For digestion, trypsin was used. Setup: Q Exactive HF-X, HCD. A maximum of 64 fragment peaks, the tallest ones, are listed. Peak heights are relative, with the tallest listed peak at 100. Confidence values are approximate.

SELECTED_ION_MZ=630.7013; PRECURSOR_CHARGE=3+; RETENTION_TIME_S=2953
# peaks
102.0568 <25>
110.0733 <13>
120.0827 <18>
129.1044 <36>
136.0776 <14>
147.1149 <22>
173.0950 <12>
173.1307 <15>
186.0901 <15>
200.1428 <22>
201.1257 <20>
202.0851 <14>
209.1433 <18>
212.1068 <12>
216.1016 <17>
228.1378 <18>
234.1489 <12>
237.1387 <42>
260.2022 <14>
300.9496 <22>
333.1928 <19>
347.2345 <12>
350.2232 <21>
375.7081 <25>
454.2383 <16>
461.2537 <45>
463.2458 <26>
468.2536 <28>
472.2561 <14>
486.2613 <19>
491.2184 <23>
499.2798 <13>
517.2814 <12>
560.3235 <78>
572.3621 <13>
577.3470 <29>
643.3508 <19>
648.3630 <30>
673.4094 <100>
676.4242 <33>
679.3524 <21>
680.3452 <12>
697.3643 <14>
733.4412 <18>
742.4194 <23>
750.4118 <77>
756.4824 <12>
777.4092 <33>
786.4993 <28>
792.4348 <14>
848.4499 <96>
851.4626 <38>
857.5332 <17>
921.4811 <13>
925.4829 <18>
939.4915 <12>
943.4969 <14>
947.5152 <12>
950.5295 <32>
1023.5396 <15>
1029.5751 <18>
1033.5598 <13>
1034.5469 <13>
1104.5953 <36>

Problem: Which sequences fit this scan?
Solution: {"VHIINVGQGDAILVQTGR": 0.99}

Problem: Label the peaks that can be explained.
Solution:
110.0733	imm(H)
209.1433	a2
237.1387	b2
333.1928	y3
350.2232	b3
461.2537	y4
517.2814	b10^2+
560.3235	y5
648.3630	y13-18^2+
673.4094	y6
676.4242	b6
733.4412	b7
786.4993	y7
857.5332	y8
1029.5751	y10
1033.5598	b10
1104.5953	b11
Probable co-eluting peptide: EDKIPNLEVTPTYEIK, 3+, precursor 630.34. Ions: y1 147.1149, y2 260.2022, b4 486.2613, b6 697.3643, y6 750.4118, y7 851.4626, b8 939.4915, y8 950.5295